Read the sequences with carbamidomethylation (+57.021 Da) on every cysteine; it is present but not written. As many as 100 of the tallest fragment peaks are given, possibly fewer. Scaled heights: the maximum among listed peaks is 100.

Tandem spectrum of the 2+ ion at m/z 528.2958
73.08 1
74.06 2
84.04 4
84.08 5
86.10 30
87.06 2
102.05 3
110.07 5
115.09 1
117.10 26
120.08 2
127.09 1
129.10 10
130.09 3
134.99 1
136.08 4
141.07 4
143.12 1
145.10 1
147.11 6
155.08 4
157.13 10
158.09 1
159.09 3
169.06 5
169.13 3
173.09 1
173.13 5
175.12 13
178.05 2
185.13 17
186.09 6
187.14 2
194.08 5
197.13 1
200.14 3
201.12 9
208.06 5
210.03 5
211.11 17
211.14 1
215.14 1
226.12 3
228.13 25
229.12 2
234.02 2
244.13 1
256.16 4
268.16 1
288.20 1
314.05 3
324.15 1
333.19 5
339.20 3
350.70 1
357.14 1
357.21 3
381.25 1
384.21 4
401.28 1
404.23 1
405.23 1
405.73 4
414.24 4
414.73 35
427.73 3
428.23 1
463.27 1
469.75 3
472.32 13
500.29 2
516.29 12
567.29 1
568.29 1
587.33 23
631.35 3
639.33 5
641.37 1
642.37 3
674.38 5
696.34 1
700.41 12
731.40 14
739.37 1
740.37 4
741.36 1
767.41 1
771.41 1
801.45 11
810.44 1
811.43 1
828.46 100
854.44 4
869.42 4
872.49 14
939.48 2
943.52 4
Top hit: VQPGSDALIR
Estimated confidence: 0.99
Monoisotopic mass: 1054.5771 Da; Precursor mass error: -0.1 ppm; Measured neutral mass: 1054.577 Da
Assigned peaks:
84.04	immonium Q-NH3
86.10	immonium L/I
127.09	internal-PG-CO
155.08	internal-PG
158.09	y1-NH3
175.12	y1
200.14	a2
211.11	b2-NH3
226.12	internal-QP
228.13	b2
288.20	y2
357.14	internal-PGSD
401.28	y3
405.73	y8-H2O++
414.73	y8++
469.75	y9-H2O++
472.32	y4
674.38	y6
731.40	y7
810.44	y8-H2O
811.43	y8-NH3
828.46	y8
939.48	y9-NH3
Another precursor seems to contribute: LAATLAGQGVR (2+, m/z 528.81): b2 185.13, b3 256.16, b4 357.21, y5 516.29, y6 587.33, y7 700.41, y8 801.45, y9 872.49

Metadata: This sample is of Amycolatopsis mediterranei S699 origin. The sample: material: cells. Digest: trypsin. Analysis was carried out on Q Exactive.